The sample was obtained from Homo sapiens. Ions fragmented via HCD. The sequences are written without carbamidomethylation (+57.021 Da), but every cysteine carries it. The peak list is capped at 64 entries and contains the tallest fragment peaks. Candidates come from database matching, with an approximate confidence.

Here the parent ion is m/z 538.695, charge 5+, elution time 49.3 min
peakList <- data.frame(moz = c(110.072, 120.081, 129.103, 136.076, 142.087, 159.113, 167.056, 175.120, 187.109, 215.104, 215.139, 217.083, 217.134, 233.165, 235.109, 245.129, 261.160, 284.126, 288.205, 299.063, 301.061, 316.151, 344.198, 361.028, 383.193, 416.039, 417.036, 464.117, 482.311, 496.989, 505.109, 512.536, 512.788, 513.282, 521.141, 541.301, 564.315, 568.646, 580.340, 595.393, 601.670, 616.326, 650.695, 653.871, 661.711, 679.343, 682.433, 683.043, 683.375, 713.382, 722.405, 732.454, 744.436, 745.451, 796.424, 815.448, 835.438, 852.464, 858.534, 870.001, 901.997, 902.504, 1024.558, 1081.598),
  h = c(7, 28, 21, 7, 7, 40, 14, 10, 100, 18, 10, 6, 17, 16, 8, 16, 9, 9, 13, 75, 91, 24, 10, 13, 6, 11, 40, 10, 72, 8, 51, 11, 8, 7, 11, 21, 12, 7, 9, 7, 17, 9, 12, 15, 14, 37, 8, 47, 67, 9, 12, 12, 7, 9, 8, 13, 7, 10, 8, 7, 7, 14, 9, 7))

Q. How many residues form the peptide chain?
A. Length: 23 residues.

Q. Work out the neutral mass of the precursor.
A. The value is 2688.439 Da, the product of (m/z − 1.00728) and 5.

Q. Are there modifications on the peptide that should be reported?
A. Yes - oxidation on M11.

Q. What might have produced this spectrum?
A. DVSVELPFVLM(+15.99)HPKPHDHIPLPR
ID confidence: 0.99

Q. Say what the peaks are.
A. {"110.072": "H immonium", "120.081": "F immonium", "175.120": "y1+", "187.109": "a2+", "215.104": "b2+", "284.126": "b3-H2O+", "316.151": "int. SVE", "344.198": "int. PFV", "383.193": "b4-H2O+", "482.311": "y4+", "541.301": "y9++", "568.646": "y14+++", "595.393": "y5+", "601.670": "y15+++", "650.695": "y16+++", "653.871": "y11++", "683.043": "y17+++", "683.375": "y17+++ M+1", "722.405": "y12++", "732.454": "y6+", "796.424": "b14-NH3++", "852.464": "y14++", "870.001": "y15-CH4SO++", "901.997": "y15++", "902.504": "y15++ M+1", "1081.598": "y9+"}